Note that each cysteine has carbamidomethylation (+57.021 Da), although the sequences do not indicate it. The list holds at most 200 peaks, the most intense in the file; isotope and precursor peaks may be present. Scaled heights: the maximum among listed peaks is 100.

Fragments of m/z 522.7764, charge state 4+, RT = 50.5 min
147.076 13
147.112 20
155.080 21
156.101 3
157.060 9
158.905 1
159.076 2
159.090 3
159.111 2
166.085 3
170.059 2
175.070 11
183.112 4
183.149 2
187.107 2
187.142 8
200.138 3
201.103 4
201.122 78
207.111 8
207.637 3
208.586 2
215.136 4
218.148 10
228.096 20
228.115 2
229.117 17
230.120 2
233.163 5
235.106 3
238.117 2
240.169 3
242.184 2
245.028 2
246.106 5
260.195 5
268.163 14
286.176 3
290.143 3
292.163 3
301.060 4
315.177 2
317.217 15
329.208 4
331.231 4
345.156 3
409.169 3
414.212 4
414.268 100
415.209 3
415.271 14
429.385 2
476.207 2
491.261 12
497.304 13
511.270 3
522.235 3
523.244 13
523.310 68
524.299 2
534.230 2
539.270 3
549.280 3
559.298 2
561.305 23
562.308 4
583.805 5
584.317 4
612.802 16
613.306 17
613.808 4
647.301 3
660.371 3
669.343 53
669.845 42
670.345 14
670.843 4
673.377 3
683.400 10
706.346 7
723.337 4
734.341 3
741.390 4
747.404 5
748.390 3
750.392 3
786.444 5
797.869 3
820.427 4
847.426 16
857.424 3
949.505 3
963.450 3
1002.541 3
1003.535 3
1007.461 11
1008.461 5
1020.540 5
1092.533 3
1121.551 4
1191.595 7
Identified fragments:
- y1 +K, 147.112
- y2 +L, 260.195
- y3 +G, 317.217
- y3^2, 159.111
- y4 +P, 414.268
- y4^2, 207.637
- y5 +M(+15.99), 561.305
- y6 +V, 660.371
- y7 +S, 747.404
- b2 +SS, 175.070
- b3 +A, 246.106
- b4 +Y, 409.169
- b6 +KW, 723.337
- y2-H2O, 242.184
- y5-CH4SO, 497.304
- y7-CH4SO, 683.400
- b2-H2O, 157.060
- b3-H2O, 228.096
- b8-NH3, 963.450
- b12-NH3^2, 706.346
- a2, 147.076
- internal-PGL, 268.163
- internal-AYKW, 549.280
- W immonium, 159.090
- y4 isotope, 415.271
- y5 isotope, 562.308
Top hit: SSAYKWKETLFSVM(+15.99)PGLK (confident)
Molecular formula: C97H150N22O27S; Calculated monoisotopic mass: 2087.0761 Da; Bond coverage: 11 of 17; Taxon: Homo sapiens; Order not fixed by the main ion series: K5-W6, K7-F11

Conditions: The biological material was derived from Homo sapiens. Digestion was done with trypsin. Method used for fragmentation: HCD.